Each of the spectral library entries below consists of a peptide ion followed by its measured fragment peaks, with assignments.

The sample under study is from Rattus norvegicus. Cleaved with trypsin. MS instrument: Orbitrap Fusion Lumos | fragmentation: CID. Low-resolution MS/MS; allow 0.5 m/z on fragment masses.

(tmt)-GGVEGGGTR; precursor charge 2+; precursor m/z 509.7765
158.1;3[y1-NH3] 175.1;5[y1] 230.2;6 259.2;3 262.1;25 263.2;7 266.5;5 287.2;3[b1]
316.1;2 344.0;4 376.2;11 390.4;2 399.8;3 400.9;6 409.7;9 415.3;3[a3]
422.7;2 430.2;4[y5-NH3] 443.3;12[b3] 447.2;39[y5] 453.1;8 456.3;2 457.2;2 458.2;6
461.7;2 470.8;6 478.7;19 479.8;6 483.4;2 486.5;2 487.8;11 488.8;7
492.0;20 496.9;3 500.9;33[parent-H2O(2+)] 504.3;3 544.3;5[a4] 561.3;12 572.3;38[b4] 573.2;3[b4 isotope]
576.2;6[y6] 629.3;6[b5] 632.7;16 633.4;100 643.2;3 676.8;2 685.0;4 685.7;2
686.4;14[b6] 690.4;6 732.3;4[y8] 743.3;13[b7] 789.4;10 800.4;3 816.4;2[a8] 826.5;3[b8-H2O]
843.4;3 844.3;14[b8] 845.3;2[b8 isotope] 860.4;10 861.4;20 862.4;30 863.4;8 864.4;5
Confidence: 0.99

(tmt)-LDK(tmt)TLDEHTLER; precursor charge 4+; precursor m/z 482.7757
175.2;1 221.1;1 249.1;2 267.1;2 304.2;2 319.3;3 328.3;3[y5(2+)] 374.8;21
376.1;2 383.8;35[y6-H2O(2+)] 392.8;15[y6(2+)] 414.7;2 417.2;4[y3] 450.6;2 458.5;3[b2] 461.6;4
465.0;1 467.2;2 471.1;7 471.9;2 473.8;11 475.4;1 476.7;2 478.3;3
489.6;1 498.7;2 504.7;5 515.3;1 518.3;10[y4] 519.3;2[y4 isotope] 572.9;100[b6(2+)] 579.5;2
585.0;4 585.7;2 591.0;2 621.4;1 637.4;14[b7(2+) or y5-H2O] 645.0;1
Confidence: 0.99